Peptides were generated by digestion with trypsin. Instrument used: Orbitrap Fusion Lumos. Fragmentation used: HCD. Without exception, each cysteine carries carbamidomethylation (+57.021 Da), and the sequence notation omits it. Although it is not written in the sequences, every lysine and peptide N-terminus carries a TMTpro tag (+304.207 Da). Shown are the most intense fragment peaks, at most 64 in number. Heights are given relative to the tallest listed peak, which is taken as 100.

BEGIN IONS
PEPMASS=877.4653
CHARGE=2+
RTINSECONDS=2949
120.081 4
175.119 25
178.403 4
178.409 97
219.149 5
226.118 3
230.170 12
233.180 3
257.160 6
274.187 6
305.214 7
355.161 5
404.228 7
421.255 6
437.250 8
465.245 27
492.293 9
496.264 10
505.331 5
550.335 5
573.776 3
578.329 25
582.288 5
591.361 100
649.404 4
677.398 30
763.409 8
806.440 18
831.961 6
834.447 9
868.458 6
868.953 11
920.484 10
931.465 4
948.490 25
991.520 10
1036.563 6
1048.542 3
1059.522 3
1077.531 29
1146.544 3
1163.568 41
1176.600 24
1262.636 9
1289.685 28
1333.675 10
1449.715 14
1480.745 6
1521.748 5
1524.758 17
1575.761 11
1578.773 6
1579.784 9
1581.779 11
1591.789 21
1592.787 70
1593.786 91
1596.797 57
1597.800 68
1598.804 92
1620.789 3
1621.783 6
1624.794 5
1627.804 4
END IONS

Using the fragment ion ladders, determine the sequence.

A neutral mass of 1752.916 Da follows from the precursor at m/z 877.4653 with charge 2+.

With water plus a proton (19.018) as the starting point, the y ladder from the C-terminus reads:
y1 175.119: +156.101 = R
y2 274.187: +99.068 = V
y3 421.255: +147.068 = F
y4 492.293: +71.038 = A
y5 591.361: +99.068 = V
y7 763.409: +172.048 = possibly D + G (order not shown)
y8 834.447: +71.038 = A
y9 948.490: +114.043 = N
y10 1077.531: +129.041 = E
y11 1176.600: +99.069 = V
y12 1289.685: +113.085 = L/I
MH+ - last y ion: 464.24 = C(+57.02) with the terminal +304.21

b series read N-terminus first; origin at a proton (1.007):
b1 465.245: +464.238 = C(+57.02) with the terminal +304.21
b2 578.329: +113.084 = L/I
b3 677.398: +99.069 = V
b4 806.440: +129.042 = E
b5 920.484: +114.044 = N
b6 991.520: +71.036 = A
b7 1048.542: +57.022 = G
b8 1163.568: +115.026 = D
b9 1262.636: +99.068 = V
b10 1333.675: +71.039 = A
b11 1480.745: +147.070 = F
From the final b ion to the whole peptide (MH+ minus water): 255.17 = possibly R + V (order not shown)

With a calculated mass of 1752.915 Da, CLVENAGDVAFVR is the matched peptide. The ladders do not distinguish L from I.

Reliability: near certain
Marked peaks:
  591.361 y5
  1163.568 b8
  677.398 b3
  1077.531 y10
  1289.685 y12
  465.245 b1
  948.490 y9
  578.329 b2
  175.119 y1
  1176.600 y11
  806.440 b4
  868.953 precursor-NH3++
  1333.675 b10
  991.520 b6
  920.484 b5
  492.293 y4
  1262.636 b9
  834.447 y8
  437.250 a1
  763.409 y7
  305.214 tag ion
  404.228 y3-NH3
  274.187 y2
  257.160 y2-NH3
  421.255 y3
  868.458 precursor-H2O++
  1480.745 b11
  550.335 a2
  120.081 immonium F
  649.404 a3
  931.465 y9-NH3
  1048.542 b7
  1146.544 b8-NH3
  1059.522 y10-H2O